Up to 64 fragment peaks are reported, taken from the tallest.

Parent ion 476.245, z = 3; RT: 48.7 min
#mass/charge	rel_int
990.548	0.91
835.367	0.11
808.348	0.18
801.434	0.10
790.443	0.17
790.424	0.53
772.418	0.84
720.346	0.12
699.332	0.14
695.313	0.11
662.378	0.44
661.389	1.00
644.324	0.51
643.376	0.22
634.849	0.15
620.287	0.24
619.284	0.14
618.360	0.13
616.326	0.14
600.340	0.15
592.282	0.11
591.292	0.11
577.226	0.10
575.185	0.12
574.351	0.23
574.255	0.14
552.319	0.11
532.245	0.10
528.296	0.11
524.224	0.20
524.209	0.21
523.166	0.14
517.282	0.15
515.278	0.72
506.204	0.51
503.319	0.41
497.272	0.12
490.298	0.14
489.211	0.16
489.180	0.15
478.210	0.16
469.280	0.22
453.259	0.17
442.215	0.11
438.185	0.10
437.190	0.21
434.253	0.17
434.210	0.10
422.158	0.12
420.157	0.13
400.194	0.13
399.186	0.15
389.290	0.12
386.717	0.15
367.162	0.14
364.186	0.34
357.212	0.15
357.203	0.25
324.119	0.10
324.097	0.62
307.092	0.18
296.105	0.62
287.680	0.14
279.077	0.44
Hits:
  C(+57.02)YISLESADKLK (confident)
Chemical formula: C62H103N15O21S
Calculated monoisotopic mass: 1425.7174 Da
Matched intensity: 48%
Marked peaks: y6 at 661.389 | y9 at 990.548 | y7-18 at 772.418 | a2 at 296.105 | b2 at 324.097 | y7 at 790.424 | b4-18 at 506.204 | y4 at 503.319 | YIS internal at 364.186 | y5 at 574.351 | y6-18 at 643.376 | b3 at 437.190 | b4 at 524.224 | y7-18^2+ at 386.717 | DKL internal at 357.212 | b5-18 at 619.284 | y5^2+ at 287.680 | b7-18 at 835.367 | y10^2+ at 552.319

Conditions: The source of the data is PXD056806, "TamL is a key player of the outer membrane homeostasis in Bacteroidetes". The sample under study is from Flavobacterium johnsoniae. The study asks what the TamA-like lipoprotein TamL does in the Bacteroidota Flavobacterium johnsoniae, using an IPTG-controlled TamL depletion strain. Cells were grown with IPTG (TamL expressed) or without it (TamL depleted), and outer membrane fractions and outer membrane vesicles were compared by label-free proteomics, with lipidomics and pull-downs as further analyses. Conditions of this sample: medium: CYE medium. The protease here was trypsin. MS/MS acquired on timsTOF Pro.